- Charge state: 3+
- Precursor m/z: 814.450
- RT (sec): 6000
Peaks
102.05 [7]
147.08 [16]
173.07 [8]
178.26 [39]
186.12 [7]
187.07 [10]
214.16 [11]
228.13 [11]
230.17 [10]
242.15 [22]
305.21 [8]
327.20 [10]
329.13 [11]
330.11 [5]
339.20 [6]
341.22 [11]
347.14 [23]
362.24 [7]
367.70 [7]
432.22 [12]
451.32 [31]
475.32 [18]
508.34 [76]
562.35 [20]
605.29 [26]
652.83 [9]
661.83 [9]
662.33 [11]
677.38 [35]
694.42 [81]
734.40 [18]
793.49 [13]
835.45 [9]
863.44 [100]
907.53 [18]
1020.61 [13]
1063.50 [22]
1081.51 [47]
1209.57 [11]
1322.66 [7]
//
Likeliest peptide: (tmtpro)-GLSDGEW(diox)QLVLNVWGK(tmtpro) (high)
Mods: a TMTpro tag on the N-terminus, dioxidation on W7 and a TMTpro tag on K16; Calculated monoisotopic mass: 2440.3248 Da; Bond coverage: 15 of 15; Source protein: Myoglobin (Mb, P04247); Species: Mus musculus; Precursor neutral mass: 2440.328 Da; Order not fixed by the main ion series: none
Explained peaks:
102.05,E immonium
187.07,internal-GE
214.16,internal-QL-CO
228.13,internal-LN
242.15,internal-QL
305.21,intact tag
327.20,internal-VLN
339.20,y3-NH3++
341.22,internal-QLV
347.14,internal-W(diox)Q
362.24,b1
451.32,y1
475.32,b2
508.34,y2
562.35,b3
677.38,b4
694.42,y3
734.40,b5
793.49,y4
835.45,a6
863.44,b6
907.53,y5
1020.61,y6
1063.50,b7-H2O
1081.51,b7
1209.57,b8
1322.66,b9

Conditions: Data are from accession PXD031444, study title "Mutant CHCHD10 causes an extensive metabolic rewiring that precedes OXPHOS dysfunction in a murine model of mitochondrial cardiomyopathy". organism=Mus musculus. Sample conditions: material: heart. Proteolytic enzyme: trypsin. The spectra come from Orbitrap Fusion Lumos, and fragmentation was by HCD.